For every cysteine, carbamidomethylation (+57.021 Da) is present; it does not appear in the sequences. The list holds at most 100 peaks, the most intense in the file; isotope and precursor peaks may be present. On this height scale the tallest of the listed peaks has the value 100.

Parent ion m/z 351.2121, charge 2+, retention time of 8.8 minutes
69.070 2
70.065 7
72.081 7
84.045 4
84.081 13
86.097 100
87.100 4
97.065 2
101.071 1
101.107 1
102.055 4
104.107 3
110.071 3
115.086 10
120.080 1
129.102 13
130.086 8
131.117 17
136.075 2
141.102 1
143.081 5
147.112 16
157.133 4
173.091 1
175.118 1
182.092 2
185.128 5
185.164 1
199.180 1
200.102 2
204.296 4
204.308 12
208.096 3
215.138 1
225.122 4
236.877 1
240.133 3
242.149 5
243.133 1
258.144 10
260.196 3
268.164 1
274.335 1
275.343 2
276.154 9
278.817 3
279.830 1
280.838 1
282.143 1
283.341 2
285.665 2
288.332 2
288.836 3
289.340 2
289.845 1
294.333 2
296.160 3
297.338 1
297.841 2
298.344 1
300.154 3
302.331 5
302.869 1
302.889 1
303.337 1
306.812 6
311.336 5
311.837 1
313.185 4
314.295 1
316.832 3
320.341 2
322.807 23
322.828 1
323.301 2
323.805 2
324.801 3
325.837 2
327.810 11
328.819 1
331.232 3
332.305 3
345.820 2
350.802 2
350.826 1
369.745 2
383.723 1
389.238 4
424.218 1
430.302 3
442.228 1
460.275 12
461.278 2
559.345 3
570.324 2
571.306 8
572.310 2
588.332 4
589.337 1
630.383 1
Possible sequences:
#1 ALGALEK, probability 0.40
#2 AAEVALK, probability 0.35
Observed mass: 700.410 Da
Identified fragments, taking the likeliest candidate:
imm(E-H2O) 84.05
imm(K-NH3) 84.08
imm(L/I) 86.10
imm(L/I) M+1 87.10
imm(K) 101.11
imm(E) 102.06
y1-H2O 129.10
y1-NH3 130.09
y1 147.11
a2 157.13
b2 185.13
b3 242.15
y2-H2O 258.14
y2 276.15
b4 313.19
y3 389.24
y4 460.28
y4 M+1 461.28
y6 630.38

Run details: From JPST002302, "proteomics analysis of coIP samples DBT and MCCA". Taxonomy: Mus musculus. Conditions of this sample: treatment: anti-DBT antibody pull-down. The enzyme used for digestion was trypsin. MS/MS on Q Exactive, fragmentation by HCD.